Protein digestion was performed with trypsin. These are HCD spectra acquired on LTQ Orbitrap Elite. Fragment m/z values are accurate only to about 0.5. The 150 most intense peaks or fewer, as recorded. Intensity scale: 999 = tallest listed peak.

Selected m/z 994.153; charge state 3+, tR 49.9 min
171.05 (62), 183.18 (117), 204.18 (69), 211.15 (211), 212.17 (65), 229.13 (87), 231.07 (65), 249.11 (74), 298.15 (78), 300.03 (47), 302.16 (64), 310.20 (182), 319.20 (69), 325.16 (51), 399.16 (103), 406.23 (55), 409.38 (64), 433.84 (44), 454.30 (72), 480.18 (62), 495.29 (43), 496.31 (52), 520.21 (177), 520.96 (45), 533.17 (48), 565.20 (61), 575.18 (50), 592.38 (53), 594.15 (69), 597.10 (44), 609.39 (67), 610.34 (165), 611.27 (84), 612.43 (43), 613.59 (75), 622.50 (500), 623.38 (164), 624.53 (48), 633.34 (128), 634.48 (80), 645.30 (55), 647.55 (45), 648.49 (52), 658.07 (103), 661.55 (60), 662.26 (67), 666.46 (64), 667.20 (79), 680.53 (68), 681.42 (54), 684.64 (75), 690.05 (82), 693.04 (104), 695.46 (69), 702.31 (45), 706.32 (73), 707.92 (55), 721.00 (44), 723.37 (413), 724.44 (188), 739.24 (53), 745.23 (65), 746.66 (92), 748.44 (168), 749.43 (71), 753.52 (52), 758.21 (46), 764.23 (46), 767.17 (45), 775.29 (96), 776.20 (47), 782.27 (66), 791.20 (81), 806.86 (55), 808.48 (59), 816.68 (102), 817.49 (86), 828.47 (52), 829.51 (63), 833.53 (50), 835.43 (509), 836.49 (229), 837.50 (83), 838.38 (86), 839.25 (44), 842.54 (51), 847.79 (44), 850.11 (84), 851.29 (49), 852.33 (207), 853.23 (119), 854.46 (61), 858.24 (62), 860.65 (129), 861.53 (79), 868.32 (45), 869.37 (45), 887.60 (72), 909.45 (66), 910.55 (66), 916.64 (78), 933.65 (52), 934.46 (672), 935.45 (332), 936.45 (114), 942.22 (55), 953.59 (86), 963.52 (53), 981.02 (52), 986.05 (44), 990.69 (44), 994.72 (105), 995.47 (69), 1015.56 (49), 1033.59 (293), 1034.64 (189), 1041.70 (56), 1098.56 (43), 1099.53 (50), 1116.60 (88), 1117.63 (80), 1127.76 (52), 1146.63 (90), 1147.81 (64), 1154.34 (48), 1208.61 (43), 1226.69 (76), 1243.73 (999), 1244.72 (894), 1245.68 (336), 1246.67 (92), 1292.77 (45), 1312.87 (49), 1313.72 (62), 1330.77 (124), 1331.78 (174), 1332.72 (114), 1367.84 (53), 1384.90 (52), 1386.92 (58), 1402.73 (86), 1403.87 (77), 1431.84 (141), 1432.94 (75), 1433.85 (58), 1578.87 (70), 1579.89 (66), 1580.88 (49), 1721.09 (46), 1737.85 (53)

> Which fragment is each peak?
y2 204.18, y3 319.20, y4 406.23, y5 520.21, y6 633.34, y7 748.44, y8 835.43, y9 934.46, y10 1033.59, y11 1146.63, y12 1243.73, y12^2+ 622.50, y13 1330.77, y14 1431.84, y15 1578.87, b2 229.13, b4 399.16, b5 496.31, b6 610.34, b7 723.37, b9 953.59, b10 1116.60, b13 1402.73, b14^2+ 775.29, b16 1737.85, y3-17 302.16, y12-17 1226.69, b2-18 211.15, b6-18 592.38, b10-18 1098.56, b16-18^2+ 860.65, b12 or b25^2+ 1331.78, b6 M+1 611.27, b7 M+1 724.44, y7 M+1 749.43, y8 M+1 836.49, y9 M+1 935.45, y10 M+1 1034.64, y11 M+1 1147.81, y12 M+1 1244.72, b13 M+1 1403.87, y14 M+1 1432.94, y15 M+1 1579.89

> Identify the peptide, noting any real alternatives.
IDLGPNIETYNTAM(ox)TSPLVVSDLNSDGK [0.99]

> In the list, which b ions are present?
b2, b4, b5, b6, b7, b9, b10, b13, b14 and b16.

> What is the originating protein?
cellulase (Ccel_0417, B8I5Y4, Ruminiclostridium cellulolyticum), residues 197 to 224.

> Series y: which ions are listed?
y2, y3, y4, y5, y6, y7, y8, y9, y10, y11, y12, y13, y14 and y15.

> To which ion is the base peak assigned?
Assignment for m/z 1243.73: y12, i.e. the last 12 residues (PLVVSDLNSDGK), charge 1+.